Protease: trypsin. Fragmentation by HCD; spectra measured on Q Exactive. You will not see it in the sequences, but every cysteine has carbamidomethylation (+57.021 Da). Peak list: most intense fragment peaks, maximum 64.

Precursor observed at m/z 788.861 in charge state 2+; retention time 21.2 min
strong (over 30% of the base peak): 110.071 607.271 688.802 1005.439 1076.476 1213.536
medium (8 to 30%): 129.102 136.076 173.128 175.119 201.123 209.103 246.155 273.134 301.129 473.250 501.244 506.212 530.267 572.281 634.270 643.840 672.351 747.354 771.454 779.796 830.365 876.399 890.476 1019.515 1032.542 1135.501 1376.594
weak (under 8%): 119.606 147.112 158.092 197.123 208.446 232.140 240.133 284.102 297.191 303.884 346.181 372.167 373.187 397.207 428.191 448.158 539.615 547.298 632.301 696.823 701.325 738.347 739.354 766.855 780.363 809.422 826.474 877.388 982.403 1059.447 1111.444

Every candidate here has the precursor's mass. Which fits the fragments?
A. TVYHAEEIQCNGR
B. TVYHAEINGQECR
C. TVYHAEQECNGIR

TVYHAEEIQCNGR, labeled A. b and y ions with a match: 18 for A, 13 for B and 13 for C.

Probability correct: 0.99
Identified fragments:
1076.48,y9
607.27,y10²⁺
1005.44,y8
110.07,imm H
688.80,y11²⁺
1213.54,y10
175.12,y1
173.13,a2
876.40,y7
301.13,int(YH)
747.35,y6
634.27,y5
136.08,imm Y
201.12,b2
572.28,b5
1376.59,y11
501.24,b4
273.13,int(YH-CO)
830.37,b7
209.10,int(HA)
473.25,a4
506.21,y4
372.17,int(YHA)
346.18,y3
701.33,b6
1059.45,y9-NH3
158.09,y1-NH3
232.14,y2